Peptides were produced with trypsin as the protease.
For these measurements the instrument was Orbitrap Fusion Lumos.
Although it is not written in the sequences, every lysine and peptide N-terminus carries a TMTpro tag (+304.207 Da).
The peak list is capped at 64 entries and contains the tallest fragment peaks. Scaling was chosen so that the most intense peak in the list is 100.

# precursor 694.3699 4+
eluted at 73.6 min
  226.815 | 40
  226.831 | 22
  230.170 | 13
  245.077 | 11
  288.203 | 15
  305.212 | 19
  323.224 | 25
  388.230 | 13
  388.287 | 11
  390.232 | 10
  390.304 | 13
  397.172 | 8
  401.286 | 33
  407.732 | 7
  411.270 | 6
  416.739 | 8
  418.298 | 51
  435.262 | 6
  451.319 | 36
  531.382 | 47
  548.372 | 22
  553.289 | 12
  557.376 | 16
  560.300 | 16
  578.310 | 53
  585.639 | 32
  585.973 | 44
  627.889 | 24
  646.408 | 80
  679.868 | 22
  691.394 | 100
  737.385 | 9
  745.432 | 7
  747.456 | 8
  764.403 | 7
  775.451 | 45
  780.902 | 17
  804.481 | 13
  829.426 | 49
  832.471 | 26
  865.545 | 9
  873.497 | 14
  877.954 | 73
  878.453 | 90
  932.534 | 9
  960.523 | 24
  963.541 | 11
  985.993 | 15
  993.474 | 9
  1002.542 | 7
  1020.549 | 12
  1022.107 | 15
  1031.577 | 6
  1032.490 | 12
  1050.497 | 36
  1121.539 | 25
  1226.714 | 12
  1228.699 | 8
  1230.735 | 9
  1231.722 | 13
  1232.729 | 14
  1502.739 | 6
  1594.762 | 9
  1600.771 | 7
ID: DGTLISEPPSDFQVDRFDK
Match confidence: 0.99
Modified residues: only the fixed ones
Theoretical neutral mass: 2773.4420 Da
Share of listed intensity explained: 45%
Cleavages seen: 10 of 18
Measured neutral mass: 2773.450 Da
Order taken from the database: D1-T3, S6-E7, F12-D15, R16-D18
Ion assignments:
691.394	b4
878.453	y12^2 M+1
877.954	y12^2
578.310	b3
829.426	y11^2
585.973	y12^3 M+1
451.319	y1
585.639	y12^3
679.868	y8^2
305.212	whole tag
780.902	y10^2
560.300	b3-H2O
985.993	y14^2
873.497	b6-H2O
804.481	b5
553.289	y11^3
1020.549	b7
737.385	y9^2
397.172	internal-PPSD
1002.542	b7-H2O
435.262	y4^2